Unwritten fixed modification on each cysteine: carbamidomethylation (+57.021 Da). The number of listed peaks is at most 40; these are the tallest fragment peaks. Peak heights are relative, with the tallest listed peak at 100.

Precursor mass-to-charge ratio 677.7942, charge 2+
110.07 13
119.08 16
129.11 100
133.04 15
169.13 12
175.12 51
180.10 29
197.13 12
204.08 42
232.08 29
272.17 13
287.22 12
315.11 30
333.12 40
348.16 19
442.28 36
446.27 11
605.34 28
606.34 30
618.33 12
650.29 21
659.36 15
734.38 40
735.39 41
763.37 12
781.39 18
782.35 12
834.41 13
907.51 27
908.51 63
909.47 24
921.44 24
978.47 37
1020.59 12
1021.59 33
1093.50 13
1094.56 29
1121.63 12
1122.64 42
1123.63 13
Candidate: TCDPVEMSYPR
Match probability: 90%
PTMs: only the fixed ones | Calculated monoisotopic mass: 1353.5693 Da | Matched intensity: 13% | Bonds covered: 5 of 10 | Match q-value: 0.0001 | Measured neutral mass: 1353.574 Da
Labelled peaks: 175.12 is y1, 272.17 is y2, 782.35 is y6, 978.47 is y8, 1093.50 is y9, 133.04 is immonium C(cam)

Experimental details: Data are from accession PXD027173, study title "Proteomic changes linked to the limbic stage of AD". The sample was prepared from Homo sapiens. Sample details: material: brain tissue, entorhinal cortex; clinical group: Alzheimer's disease (Braak stage III-IV); extract: NAS-d3 chemical acetylation, unenriched peptides (global proteome and acetylome). The protein sample was treated with trypsin for digestion. Mass spectrometer: Q Exactive HF. Fragmentation method: HCD.